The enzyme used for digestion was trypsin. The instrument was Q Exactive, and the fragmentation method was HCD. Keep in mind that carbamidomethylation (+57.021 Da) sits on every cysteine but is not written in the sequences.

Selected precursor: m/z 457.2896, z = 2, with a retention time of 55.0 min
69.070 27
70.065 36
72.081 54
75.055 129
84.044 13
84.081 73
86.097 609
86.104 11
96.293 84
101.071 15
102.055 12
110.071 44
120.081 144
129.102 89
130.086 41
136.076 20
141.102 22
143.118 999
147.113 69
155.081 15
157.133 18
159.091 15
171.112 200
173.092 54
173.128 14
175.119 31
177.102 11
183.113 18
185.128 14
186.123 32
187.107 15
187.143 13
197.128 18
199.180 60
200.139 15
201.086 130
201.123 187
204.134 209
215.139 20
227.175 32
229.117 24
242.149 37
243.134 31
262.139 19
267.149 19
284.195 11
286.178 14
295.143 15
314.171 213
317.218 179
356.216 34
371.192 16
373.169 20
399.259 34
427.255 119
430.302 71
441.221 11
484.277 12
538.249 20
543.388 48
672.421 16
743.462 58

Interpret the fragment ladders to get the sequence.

Converting the precursor at m/z 457.2896 (2+) to neutral mass gives 912.565 Da.

y ions read from the C-terminal end; the starting point is water plus a proton (19.018):
y1 147.113: +128.095 = K
y2 204.134: +57.021 = G
y3 317.218: +113.084 = L/I
y4 430.302: +113.084 = L/I
y5 543.388: +113.086 = L/I
y6 672.421: +129.033 = E
y7 743.462: +71.041 = A
Remaining mass between the last y ion and MH+: 170.11 = perhaps A + V, or G + L/I (order unknown)

Here is the b series, read from the N-terminus and starting from a proton (1.007):
b2 171.112: +170.105 = perhaps A + V, or G + L/I (order unknown)
b3 242.149: +71.037 = A
b4 371.192: +129.043 = E
b5 484.277: +113.085 = L/I

Reading, N- to C-terminus: [170.105 Da]AELLLGK (unresolved stretches are given as masses). L = Leu or Ile.

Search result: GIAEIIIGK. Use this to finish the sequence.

170.105 Da is GI, whose residues add up to 170.106.
Total: 912.564 Da calculated, 912.565 Da from the precursor.

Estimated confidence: almost certain
Explained peaks: 147.113 = y1, 204.134 = y2, 317.218 = y3, 430.302 = y4, 543.388 = y5, 672.421 = y6, 743.462 = y7, 171.112 = b2, 242.149 = b3, 371.192 = b4, 484.277 = b5, 129.102 = y1-H2O, 130.086 = y1-NH3, 186.123 = y2-H2O, 187.107 = y2-NH3, 143.118 = a2, 157.133 = internal IA-CO, 173.092 = internal AE-CO, 185.128 = internal IA, 199.180 = internal II-CO, 201.086 = internal AE, 215.139 = internal EI-CO, 227.175 = internal II, 243.134 = internal EI, 284.195 = internal IIG, 314.171 = internal IAE, 356.216 = internal EII, 427.255 = internal IAEI, 84.044 = imm(E-H2O), 84.081 = imm(K-NH3), 86.097 = imm(L/I), 102.055 = imm(E)